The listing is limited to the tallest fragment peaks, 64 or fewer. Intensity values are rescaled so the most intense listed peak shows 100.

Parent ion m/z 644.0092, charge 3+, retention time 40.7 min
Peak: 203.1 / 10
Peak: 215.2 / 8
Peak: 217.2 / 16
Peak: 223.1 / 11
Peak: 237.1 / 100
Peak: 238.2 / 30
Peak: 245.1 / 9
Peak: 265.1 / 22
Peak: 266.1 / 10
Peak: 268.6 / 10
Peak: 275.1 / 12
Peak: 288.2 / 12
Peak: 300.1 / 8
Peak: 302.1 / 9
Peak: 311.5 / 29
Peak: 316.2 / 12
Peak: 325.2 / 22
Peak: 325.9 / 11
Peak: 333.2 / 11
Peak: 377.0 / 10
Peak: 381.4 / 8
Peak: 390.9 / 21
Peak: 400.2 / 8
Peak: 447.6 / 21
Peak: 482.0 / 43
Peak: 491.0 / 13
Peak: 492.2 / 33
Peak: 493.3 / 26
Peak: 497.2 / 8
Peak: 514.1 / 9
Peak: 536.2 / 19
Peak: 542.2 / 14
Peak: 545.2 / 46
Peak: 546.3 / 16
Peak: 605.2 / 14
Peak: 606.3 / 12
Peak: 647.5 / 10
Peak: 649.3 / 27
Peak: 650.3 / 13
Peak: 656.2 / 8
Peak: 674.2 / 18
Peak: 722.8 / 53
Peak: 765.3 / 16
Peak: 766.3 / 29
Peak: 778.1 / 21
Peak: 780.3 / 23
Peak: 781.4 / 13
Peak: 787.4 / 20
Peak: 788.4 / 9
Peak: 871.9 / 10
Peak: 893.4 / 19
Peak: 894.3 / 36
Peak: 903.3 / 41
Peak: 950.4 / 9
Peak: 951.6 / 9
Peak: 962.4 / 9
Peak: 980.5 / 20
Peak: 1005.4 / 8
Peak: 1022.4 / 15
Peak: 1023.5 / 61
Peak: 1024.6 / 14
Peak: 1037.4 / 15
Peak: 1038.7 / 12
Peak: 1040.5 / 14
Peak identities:
  333.2 y3 +SVK
  545.2 y5 +PD
  674.2 y6 +E
  787.4 y7 +L
  950.4 y8 +Y
  1037.4 y9 +S
  536.2 b4
  268.6 b4^2
  649.3 b5 +I
  325.2 b5^2
  780.3 b6 +M
  893.4 b7 +L
  980.5 b8 +S
  491.0 b8^2
  962.4 b8-H2O
  546.3 y5 13C
  650.3 b5 13C
  781.4 b6 13C
  788.4 y7 13C
First choice: LRHEIMLSYLEPDSVK
Estimated probability: 99%
PTMs: none; Error: +1.4 ppm; Bonds covered: 9 of 15; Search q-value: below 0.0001; Neutral mass: 1929.006 Da; Residues the ladder does not order: L1-E4, P12-D13, S14-K16

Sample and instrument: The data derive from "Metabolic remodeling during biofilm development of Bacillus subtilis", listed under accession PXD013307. Sampled organism(s): Bacillus subtilis subsp. subtilis NCIB 3610 = ATCC 6051 = DSM 10. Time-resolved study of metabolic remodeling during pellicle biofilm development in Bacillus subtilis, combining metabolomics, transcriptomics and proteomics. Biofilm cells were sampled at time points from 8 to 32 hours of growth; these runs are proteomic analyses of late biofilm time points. Proteolysis: trypsin. The data were collected using HCD fragmentation. Fragments were measured at unit resolution, so match them within 0.5 m/z.